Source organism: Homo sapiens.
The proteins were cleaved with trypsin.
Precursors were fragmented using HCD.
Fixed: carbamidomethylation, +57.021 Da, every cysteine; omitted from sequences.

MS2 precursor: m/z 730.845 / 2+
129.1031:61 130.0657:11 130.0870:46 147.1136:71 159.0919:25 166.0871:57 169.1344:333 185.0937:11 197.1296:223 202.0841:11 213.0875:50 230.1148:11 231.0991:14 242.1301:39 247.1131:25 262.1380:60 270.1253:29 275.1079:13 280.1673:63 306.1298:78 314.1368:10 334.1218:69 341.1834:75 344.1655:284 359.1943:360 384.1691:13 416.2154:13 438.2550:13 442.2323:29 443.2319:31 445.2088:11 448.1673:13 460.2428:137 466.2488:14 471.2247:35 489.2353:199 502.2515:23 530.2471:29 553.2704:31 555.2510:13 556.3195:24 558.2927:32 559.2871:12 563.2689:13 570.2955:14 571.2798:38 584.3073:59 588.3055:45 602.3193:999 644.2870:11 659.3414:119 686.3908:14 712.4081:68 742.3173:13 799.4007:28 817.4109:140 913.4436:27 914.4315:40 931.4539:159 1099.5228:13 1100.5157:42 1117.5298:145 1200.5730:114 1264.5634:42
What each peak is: 359.19 y3, 169.13 a2, 344.17 b3, 197.13 b2, 931.45 y9, 1117.53 y10, 817.41 y8, 460.24 y4, 659.34 y6, 1200.57 y11-CH4SO, 306.13 int. M(ox)W-CO, 341.18 y3-H2O, 147.11 y1, 334.12 int. M(ox)W, 280.17 b3-CH4SO, 129.10 y1-H2O, 262.14 y2, 213.09 int. PD, 130.09 y1-NH3, 588.31 y5, 1100.52 y10-NH3, 1264.56 y11, 914.43 y9-NH3, 571.28 y5-NH3, 530.25 b4, 442.23 y4-H2O, 799.40 y8-H2O, 913.44 y9-H2O, 159.09 imm W, 247.11 int. VM(ox), 502.25 a4, 466.25 b4-CH4SO, 570.30 y5-H2O, 448.17 int. M(ox)WN, 1099.52 y10-H2O, 230.11 int. QT, 644.29 b5, 202.08 int. NS, 185.09 int. PD-CO, 314.14 int. TPD
ID: PVM(ox)WNSAAQTPDK (fairly confident)
Modified residues: oxidation on M3
Elemental formula: C63H97N17O21S
Calculated monoisotopic mass: 1459.6766 Da
Explained intensity: 64%
Bond coverage: 10 of 12
Protein: Raftlin-2 (RFTN2, Q52LD8)
Protein positions: 400-412
Protein's organism: Homo sapiens